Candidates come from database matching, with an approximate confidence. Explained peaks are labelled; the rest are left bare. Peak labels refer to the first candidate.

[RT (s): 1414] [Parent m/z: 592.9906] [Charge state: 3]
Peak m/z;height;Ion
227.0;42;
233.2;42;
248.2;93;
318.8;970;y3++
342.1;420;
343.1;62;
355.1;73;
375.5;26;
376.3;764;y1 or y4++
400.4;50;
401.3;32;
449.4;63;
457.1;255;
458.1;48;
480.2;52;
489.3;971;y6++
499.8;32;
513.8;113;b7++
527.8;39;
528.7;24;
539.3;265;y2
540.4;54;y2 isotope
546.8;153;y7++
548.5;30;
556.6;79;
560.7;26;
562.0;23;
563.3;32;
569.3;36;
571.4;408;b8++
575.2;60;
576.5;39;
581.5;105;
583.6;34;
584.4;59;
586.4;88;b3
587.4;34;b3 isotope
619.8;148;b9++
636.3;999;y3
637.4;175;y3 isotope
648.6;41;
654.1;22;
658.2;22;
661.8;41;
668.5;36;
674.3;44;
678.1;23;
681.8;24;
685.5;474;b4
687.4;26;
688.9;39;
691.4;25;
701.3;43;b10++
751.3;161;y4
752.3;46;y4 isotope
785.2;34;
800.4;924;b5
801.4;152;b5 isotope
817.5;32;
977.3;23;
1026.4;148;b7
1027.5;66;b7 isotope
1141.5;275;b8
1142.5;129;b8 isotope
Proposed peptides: {"(+229.16)-VAWVDPEDPYK(+229.16)": "very strong, 99%"}
Modified residues: a TMT 6/10/11-plex tag on the N-terminus and a TMT 6/10/11-plex tag on K11
Chemical formula: C78[13C]8H127N15[15N]2O23
Theoretical neutral mass: 1775.9500 Da
Error: -0.0 ppm
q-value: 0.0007
Organism: Homo sapiens
Measured neutral mass: 1775.950 Da
Residues whose order the peaks leave open: V1-W3, P6-E7

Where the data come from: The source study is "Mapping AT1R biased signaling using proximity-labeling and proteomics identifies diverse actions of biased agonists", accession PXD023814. Sampled organism(s): Homo sapiens. The sample: material: cells (streptavidin-enriched proximity-labeled proteins); genotype: doxycycline-inducible AT1R-APEX overexpression; extract: biotin-streptavidin enrichment; method: TMT multiplexed labeling, Orbitrap. Protease: trypsin. The method of fragmentation was CID. Expect fragment mass errors of up to 0.5 m/z.